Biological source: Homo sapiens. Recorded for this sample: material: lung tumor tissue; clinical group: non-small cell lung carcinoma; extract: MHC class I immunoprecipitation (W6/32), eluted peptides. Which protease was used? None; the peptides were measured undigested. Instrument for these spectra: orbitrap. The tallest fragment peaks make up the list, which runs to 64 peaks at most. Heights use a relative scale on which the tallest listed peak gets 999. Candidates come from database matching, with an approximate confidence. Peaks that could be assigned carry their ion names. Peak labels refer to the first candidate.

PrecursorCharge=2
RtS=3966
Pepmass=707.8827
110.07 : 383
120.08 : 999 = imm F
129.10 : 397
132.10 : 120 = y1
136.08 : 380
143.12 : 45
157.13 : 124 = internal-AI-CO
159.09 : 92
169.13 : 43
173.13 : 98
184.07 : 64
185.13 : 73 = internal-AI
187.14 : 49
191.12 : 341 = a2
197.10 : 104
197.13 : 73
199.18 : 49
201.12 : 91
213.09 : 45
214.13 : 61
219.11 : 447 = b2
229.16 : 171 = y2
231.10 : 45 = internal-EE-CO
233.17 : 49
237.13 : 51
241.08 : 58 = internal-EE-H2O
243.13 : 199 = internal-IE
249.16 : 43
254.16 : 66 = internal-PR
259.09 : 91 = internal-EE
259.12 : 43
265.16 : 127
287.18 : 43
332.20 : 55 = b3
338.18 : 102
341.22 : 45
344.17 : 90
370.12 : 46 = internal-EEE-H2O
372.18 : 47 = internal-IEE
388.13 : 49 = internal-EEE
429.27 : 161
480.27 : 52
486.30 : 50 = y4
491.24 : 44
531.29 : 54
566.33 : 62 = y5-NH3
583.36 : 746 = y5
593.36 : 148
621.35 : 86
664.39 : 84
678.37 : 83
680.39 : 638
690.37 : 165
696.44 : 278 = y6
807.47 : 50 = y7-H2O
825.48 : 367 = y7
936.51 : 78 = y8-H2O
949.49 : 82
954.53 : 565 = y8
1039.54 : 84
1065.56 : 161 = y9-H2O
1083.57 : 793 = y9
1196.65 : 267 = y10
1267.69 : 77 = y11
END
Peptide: FAIEEELPRTPL (almost certain)
Mods: none
Monoisotopic mass: 1413.7504 Da
Explained intensity: 60%
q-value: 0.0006
Source protein: Plasma membrane calcium-transporting ATPase 4 (ATP2B4, P23634)
Location: 1172-1183
Order not shown by the fragments: R9-T10